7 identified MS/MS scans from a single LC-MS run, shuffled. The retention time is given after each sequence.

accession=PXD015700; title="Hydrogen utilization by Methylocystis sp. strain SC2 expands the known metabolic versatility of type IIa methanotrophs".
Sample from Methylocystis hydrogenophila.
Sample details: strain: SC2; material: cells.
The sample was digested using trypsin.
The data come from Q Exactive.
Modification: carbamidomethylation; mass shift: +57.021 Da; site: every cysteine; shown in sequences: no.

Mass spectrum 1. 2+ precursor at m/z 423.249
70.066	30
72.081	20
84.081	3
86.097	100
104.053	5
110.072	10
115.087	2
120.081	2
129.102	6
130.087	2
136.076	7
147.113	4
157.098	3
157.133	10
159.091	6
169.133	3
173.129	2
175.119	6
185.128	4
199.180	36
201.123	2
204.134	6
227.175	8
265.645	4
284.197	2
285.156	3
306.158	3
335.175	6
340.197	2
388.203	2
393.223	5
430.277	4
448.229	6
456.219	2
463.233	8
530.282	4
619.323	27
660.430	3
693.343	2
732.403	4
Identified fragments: 147.113 = y1; 204.134 = y2; 335.175 = y3; 463.233 = y5; 619.323 = y7; 732.403 = y8; 227.175 = b2; 284.197 = b3; 129.102 = y1-H2O; 130.087 = y1-NH3; 388.203 = y4-H2O; 199.180 = a2; 157.098 = int. GV; 285.156 = int. GVGA; 72.081 = V immonium; 84.081 = K-NH3 immonium; 86.097 = L/I immonium; 104.053 = M immonium
Peptide call: LLGVGAMGK
Estimated probability: 99%
RT: 50.8 min

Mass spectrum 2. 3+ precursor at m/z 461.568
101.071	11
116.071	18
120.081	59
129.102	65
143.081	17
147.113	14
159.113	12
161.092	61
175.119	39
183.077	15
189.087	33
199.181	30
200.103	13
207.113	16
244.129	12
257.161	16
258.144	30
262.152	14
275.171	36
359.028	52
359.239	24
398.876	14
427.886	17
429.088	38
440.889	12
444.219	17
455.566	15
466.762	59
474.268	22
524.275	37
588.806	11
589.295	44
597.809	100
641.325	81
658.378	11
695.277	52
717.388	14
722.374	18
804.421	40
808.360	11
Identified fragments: 175.119 = y1; 359.239 = y3; 474.268 = y4; 589.295 = y5; 717.388 = y6; 804.421 = y7; 466.762 = y8 2+; 524.275 = y9 2+; 597.809 = y10 2+; 398.876 = y10 3+; 641.325 = y11 2+; 427.886 = y11 3+; 189.087 = b2; 588.806 = y10-H2O 2+; 161.092 = a2; 455.566 = precursor-H2O 3+; 244.129 = int. DK; 120.081 = F immonium
Peptide call: TSFDKSKDDAIR
Estimated probability: 99%
RT: 19.0 min

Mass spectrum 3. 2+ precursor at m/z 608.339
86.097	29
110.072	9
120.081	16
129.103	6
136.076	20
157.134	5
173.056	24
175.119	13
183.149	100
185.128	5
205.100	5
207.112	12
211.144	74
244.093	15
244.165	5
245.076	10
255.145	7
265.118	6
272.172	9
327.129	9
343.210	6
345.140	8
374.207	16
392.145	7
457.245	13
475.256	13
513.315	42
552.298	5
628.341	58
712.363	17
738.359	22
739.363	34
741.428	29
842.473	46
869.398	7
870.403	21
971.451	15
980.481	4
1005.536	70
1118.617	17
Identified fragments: 175.119 = y1; 272.172 = y2; 343.210 = y3; 513.315 = y5; 628.341 = y6; 741.428 = y7; 842.473 = y8; 1005.536 = y9; 1118.617 = y10; 211.144 = b2; 374.207 = b3; 475.256 = b4; 255.145 = y2-NH3; 457.245 = b4-H2O; 183.149 = a2; 157.134 = int. IA-CO; 185.128 = int. IA; 265.118 = int. YT; 86.097 = L/I immonium; 136.076 = Y immonium
Peptide call: PLYTIDGIAPR
Estimated probability: 99%
Looks chimeric with: DGATMGEVMFR/2 at m/z 607.27, with 173.056 = b2; 244.093 = b3; 345.140 = b4; 552.298 = y4; 738.359 = y6; 869.398 = y7
RT: 64.2 min

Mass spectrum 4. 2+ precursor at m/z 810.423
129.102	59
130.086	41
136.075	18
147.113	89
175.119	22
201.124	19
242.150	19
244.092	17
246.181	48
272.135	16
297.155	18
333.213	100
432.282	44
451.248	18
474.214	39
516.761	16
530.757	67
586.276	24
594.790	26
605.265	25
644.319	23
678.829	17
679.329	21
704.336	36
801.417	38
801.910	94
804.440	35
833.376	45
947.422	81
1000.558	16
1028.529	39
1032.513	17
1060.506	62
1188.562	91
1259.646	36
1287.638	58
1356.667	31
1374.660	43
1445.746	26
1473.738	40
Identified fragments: 147.113 = y1; 246.181 = y2; 333.213 = y3; 432.282 = y4; 272.135 = b2; 605.265 = b5; 704.336 = b6; 833.376 = b7; 947.422 = b8; 474.214 = b8 2+; 1060.506 = b9; 530.757 = b9 2+; 1188.562 = b10; 594.790 = b10 2+; 1287.638 = b11; 644.319 = b11 2+; 1374.660 = b12; 1473.738 = b13; 129.102 = y1-H2O; 130.086 = y1-NH3; 586.276 = b10-NH3 2+; 678.829 = b12-H2O 2+; 679.329 = b12-NH3 2+; 1032.513 = a9; 1259.646 = a11; 1445.746 = a13; 801.417 = precursor-H2O 2+; 801.910 = precursor-NH3 2+; 242.150 = int. LQ; 244.092 = int. EN
Peptide call: RDFGEVENLQVSVK
Estimated probability: 99%
RT: 57.8 min

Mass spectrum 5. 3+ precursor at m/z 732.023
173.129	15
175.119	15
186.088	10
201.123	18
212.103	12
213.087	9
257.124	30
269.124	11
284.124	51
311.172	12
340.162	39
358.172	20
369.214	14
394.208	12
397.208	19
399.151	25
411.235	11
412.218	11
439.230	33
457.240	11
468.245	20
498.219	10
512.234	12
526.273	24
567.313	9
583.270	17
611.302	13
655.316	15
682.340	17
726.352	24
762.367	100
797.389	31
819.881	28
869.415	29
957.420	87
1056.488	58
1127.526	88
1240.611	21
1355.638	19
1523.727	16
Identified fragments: 175.119 = y1; 526.273 = y4; 655.316 = y5; 726.352 = y6; 797.389 = y7; 957.420 = y8; 1056.488 = y9; 1127.526 = y10; 819.881 = y15 2+; 869.415 = y16 2+; 257.124 = b3; 358.172 = b4; 457.240 = b5; 340.162 = b4-H2O; 439.230 = b5-H2O; 173.129 = int. TV-CO; 186.088 = int. GQ; 201.123 = int. TV; 284.124 = int. PAD; 397.208 = int. VEPA
Peptide call: AGQTVVEPADVAVCAAEHVDR
Estimated probability: 99%
RT: 83.0 min

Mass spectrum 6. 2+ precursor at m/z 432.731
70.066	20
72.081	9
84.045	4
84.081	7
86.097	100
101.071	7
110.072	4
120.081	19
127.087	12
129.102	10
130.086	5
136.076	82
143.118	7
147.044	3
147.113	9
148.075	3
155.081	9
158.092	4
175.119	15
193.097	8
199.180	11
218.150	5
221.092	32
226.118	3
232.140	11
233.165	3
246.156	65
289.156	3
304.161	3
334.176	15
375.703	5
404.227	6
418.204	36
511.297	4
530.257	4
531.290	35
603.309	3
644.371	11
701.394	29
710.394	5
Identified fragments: 175.119 = y1; 246.156 = y2; 418.204 = y4; 531.290 = y5; 644.371 = y6; 701.394 = y7; 221.092 = b2; 334.176 = b3; 158.092 = y1-NH3; 193.097 = a2; 86.097 = L/I immonium; 136.076 = Y immonium
Peptide call: YGLIGDAR
Estimated probability: 99%
RT: 41.9 min

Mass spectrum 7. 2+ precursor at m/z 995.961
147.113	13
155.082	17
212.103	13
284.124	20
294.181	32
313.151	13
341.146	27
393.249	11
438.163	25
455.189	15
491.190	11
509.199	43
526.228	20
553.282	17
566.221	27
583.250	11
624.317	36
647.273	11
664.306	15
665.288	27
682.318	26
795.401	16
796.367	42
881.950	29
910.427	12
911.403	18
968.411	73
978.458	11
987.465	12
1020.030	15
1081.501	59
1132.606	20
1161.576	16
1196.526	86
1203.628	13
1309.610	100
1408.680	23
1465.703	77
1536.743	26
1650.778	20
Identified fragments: 147.113 = y1; 294.181 = y2; 393.249 = y3; 553.282 = y4; 624.317 = y5; 796.367 = y7; 911.403 = y8; 968.411 = y9; 1081.501 = y10; 1196.526 = y11; 1309.610 = y12; 1408.680 = y13; 1465.703 = y14; 1536.743 = y15; 1650.778 = y16; 155.082 = b2; 212.103 = b3; 341.146 = b4; 455.189 = b5; 526.228 = b6; 583.250 = b7; 682.318 = b8; 795.401 = b9; 910.427 = b10; 438.163 = b5-NH3; 509.199 = b6-NH3; 566.221 = b7-NH3; 664.306 = b8-H2O; 665.288 = b8-NH3; 313.151 = a4; 284.124 = int. PGE
Peptide call: GPGENAGVIDIGDGDACVFK
Estimated probability: 99%
RT: 76.9 min